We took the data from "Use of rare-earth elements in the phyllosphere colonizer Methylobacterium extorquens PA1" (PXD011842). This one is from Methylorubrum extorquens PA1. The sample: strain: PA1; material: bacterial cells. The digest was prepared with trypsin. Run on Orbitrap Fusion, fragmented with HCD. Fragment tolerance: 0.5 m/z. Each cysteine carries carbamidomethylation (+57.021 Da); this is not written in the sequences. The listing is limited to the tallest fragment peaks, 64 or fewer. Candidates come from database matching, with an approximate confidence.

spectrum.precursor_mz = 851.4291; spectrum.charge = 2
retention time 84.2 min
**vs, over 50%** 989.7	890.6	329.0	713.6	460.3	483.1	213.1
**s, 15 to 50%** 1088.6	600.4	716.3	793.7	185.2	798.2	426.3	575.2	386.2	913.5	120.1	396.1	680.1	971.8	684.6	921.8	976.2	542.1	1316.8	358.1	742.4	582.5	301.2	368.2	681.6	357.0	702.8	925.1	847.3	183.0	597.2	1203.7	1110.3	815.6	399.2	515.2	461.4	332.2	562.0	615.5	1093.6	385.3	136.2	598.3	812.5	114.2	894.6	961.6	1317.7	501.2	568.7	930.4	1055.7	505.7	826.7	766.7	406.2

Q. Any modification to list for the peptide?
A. No, none.

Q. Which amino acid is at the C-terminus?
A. Arginine, symbol R.

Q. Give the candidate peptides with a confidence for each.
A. GSAGLDLVVSDLDMPGR
Assignment confidence: very strong
Runners-up: none

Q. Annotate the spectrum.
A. [(329.0, "y3"), (368.2, "b5-H2O"), (386.2, "b5"), (460.3, "y4"), (483.1, "b6-H2O"), (501.2, "b6"), (575.2, "y5"), (713.6, "b8"), (812.5, "b9"), (890.6, "y8"), (989.7, "y9"), (1088.6, "y10"), (1316.8, "y12"), (1317.7, "y12 iso1")]